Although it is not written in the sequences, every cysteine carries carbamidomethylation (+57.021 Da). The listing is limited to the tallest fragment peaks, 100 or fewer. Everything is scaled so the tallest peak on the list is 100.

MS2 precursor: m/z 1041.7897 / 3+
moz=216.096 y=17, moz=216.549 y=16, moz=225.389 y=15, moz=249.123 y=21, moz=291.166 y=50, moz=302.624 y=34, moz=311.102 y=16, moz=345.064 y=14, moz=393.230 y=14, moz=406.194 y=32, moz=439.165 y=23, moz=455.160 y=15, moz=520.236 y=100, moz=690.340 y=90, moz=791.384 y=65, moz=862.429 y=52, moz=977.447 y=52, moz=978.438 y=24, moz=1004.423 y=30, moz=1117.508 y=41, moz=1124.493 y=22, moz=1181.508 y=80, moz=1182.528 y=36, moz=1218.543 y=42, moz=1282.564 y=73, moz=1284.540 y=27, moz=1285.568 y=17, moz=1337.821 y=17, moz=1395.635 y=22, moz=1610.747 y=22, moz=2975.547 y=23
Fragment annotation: 291.166 -> y3; 406.194 -> y4; 520.236 -> y5; 690.340 -> y7; 791.384 -> y8; 862.429 -> y9; 977.447 -> y10; 1124.493 -> y11; 1181.508 -> y12; 1282.564 -> y13; 1395.635 -> y14; 1610.747 -> y16; 1004.423 -> b10; 1117.508 -> y12-64; 249.123 -> a2; 216.096 -> internal-SQ; 439.165 -> internal-YM(ox)Q
ID: FEDGPNSTGVYM(ox)QASQLTGM(ox)DATGINDGSK (very likely, 90%)
Modifications: oxidation on M12 and oxidation on M20; Elemental formula: C128H199N35O52S2; Calculated monoisotopic mass: 3122.3445 Da; Taxon: Aspergillus brasiliensis; Precursor neutral mass: 3122.347 Da; Order not fixed by the main ion series: F1-V10, Y11-A14, S15-Q16, G24-I25, G28-K30

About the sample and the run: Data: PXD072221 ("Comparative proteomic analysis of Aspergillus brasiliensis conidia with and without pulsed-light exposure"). Material from Aspergillus brasiliensis CBS 101740 was analysed. Recorded for this sample: strain: CBS 101740; material: conidia; treatment: pulsed light; dose: 1.24 J/cm2. Proteins were digested with trypsin. Acquisition was done on Q Exactive HF.